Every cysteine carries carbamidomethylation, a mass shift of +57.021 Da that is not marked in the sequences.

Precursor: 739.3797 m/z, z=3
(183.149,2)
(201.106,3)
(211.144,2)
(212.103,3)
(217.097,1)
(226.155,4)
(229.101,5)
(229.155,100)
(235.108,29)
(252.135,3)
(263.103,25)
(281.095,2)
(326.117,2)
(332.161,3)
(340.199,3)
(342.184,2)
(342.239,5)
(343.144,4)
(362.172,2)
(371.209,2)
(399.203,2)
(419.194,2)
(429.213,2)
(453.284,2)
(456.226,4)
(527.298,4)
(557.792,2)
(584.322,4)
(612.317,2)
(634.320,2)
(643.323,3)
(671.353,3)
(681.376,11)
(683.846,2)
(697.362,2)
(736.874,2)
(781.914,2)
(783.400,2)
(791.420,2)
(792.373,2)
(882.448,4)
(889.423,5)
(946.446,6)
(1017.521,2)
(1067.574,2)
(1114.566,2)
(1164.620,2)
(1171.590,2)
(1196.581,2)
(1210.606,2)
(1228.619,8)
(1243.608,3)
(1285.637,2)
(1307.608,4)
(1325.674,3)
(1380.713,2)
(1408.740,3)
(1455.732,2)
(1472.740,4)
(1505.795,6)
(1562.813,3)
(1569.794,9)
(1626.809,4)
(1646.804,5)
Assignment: DFVGPPFGKSM[Oxidation]QPKNPMLPL (confidence 0.90)
Calculated mass: 2215.1170 Da; Matched intensity: 65%; Backbone bonds with an ion: 7 of 19; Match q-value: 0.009; From protein: Hydroxyacid-oxoacid transhydrogenase, mitochondrial (hphd-1, Q9U2M4); Protein's organism: Caenorhabditis elegans; Observed mass: 2215.117 Da; Order not fixed by the main ion series: D1-F2, P5-Q12, P13-N15, P16-M17, P19-L20
Fragment assignments: int(PM-CO) at 201.106 | y2-H2O+ at 211.144 | int(NP) at 212.103 | int(PK) at 226.155 | int(PM) at 229.101 | y2+ at 229.155 | a2+ at 235.108 | int(GPP) at 252.135 | b2+ at 263.103 | int(PKN) at 340.199 | int(PPF) at 342.184 | y3+ at 342.239 | int(NPM) at 343.144 | b3+ at 362.172 | int(GPPF) at 399.203 | b4+ at 419.194 | int(NPML) at 456.226 | int(PPFGK) at 527.298 | int(PKNPML) at 681.376 | b12-CH4SO+ at 1243.608 | b12+ at 1307.608 | b15+ at 1646.804

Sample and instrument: Sample species: Caenorhabditis elegans. Meiotic nuclei isolated from young adults; anti-HA immunoprecipitation of SYP-4::HA, SDS-PAGE, in-gel trypsin or chymotrypsin digestion; nanoLC C18 (HSS T3) coupled to Orbitrap Fusion Lumos, positive mode, data-dependent MS/MS; Mascot search with phospho (STY). Proteolysis was carried out with chymotrypsin.